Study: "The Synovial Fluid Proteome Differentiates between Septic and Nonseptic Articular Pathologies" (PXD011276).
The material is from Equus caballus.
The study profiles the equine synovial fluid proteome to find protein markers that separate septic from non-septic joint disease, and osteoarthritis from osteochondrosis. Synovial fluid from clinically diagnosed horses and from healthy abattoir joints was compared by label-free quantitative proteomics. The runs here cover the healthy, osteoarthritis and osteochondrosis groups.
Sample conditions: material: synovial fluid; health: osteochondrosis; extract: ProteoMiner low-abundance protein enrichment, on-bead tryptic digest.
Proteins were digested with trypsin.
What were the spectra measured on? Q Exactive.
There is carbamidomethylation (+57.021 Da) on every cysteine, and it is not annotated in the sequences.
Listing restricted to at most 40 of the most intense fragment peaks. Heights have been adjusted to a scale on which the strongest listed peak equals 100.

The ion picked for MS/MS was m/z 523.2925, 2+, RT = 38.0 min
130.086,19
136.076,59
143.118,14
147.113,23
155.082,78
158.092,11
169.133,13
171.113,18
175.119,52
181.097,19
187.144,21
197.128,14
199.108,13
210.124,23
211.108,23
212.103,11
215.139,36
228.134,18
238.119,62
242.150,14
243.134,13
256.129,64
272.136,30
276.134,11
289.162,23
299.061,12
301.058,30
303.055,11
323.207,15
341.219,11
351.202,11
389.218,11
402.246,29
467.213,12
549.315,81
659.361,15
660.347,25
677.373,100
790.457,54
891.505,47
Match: GPTLQFINR
Probability: 0.99
Calculated monoisotopic mass: 1044.5716 Da
Precursor mass error: -1.1 ppm
Matched intensity: 74%
Backbone bonds with an ion: 7 of 8
Protein's organism: Equus caballus
Neutral mass: 1044.570 Da
Matched peaks: y1 +R (175.119) | y2 +N (289.162) | y3 +I (402.246) | y4 +F (549.315) | y5 +Q (677.373) | y6 +L (790.457) | y7 +T (891.505) | b2 +GP (155.082) | b3 +T (256.129) | y1-NH3 (158.092) | y2-NH3 (272.136) | y5-NH3 (660.347) | b3-H2O (238.119) | b4-H2O (351.202) | a3 (228.134) | internal-PT-CO (171.113) | internal-PT-H2O (181.097) | internal-TL-CO (187.144) | internal-TL-H2O (197.128) | internal-PT (199.108) | internal-TL (215.139) | internal-LQ (242.150) | internal-QF (276.134) | internal-LQF (389.218)